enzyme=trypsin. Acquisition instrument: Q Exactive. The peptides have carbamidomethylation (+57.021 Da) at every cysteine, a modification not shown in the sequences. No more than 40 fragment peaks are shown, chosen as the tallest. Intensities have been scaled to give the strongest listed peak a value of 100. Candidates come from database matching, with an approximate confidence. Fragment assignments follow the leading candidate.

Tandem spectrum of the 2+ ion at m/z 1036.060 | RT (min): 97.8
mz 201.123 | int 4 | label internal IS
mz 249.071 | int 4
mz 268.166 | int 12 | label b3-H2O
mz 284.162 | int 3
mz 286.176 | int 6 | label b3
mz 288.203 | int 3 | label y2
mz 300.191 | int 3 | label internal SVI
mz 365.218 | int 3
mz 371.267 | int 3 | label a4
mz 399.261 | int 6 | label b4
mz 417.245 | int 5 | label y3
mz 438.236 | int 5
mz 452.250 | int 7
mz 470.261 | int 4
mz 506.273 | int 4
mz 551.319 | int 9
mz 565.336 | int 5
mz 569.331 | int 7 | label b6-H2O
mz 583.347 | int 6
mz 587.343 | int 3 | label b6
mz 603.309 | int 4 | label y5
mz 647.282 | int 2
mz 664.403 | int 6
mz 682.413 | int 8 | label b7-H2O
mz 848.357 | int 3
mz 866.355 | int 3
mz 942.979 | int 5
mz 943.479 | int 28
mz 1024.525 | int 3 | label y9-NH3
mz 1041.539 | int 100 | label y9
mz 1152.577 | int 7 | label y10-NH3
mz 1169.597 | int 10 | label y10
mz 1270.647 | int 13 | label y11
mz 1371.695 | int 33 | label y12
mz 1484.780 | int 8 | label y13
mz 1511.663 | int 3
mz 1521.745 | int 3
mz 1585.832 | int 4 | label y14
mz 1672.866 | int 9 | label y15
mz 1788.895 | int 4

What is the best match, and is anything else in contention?
VSVISTITTQPPMIADELR
How sure: secure, 99%
Alternatives: -

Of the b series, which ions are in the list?
b3, b4 and b6.

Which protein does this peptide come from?
NYN domain-containing protein (LMG27198_31260, A0A9W6LT91, Methylocystis echinoides), residues 136 to 154; number of other genes with the same peptide: 1.

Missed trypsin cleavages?
No missed sites.